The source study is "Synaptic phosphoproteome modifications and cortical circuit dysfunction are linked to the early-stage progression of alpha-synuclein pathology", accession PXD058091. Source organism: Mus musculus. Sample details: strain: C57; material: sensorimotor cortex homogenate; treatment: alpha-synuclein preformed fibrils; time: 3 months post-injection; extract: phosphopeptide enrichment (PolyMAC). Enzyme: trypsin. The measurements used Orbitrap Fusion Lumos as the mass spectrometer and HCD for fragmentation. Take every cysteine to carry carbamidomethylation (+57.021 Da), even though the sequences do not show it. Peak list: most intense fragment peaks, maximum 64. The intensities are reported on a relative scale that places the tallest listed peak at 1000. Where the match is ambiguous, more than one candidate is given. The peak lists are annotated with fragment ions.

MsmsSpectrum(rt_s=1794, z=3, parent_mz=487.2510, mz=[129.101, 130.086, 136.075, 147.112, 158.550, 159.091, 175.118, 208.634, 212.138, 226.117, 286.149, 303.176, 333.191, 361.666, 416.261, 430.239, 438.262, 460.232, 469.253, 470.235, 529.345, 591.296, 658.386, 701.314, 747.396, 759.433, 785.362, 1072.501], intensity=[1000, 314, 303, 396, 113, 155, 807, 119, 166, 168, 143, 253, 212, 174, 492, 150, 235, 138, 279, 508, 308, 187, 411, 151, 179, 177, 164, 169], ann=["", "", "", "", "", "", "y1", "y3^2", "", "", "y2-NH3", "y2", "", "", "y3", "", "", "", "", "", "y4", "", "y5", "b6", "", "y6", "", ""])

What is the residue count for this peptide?
12 residues in total.

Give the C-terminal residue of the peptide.
That is arginine (R).

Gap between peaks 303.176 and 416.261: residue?
Here the gap is 113.085, a match for leucine or isoleucine (L/I) with its residue mass of 113.084.

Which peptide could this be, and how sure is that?
1. KEEDQATEILQR, probability 99%

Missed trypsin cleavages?
Yes; the enzyme missed 1, after K1.

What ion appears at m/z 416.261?
m/z 416.261 corresponds to y3, i.e. the last 3 residues (LQR), charge 1+.

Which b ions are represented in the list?
b6.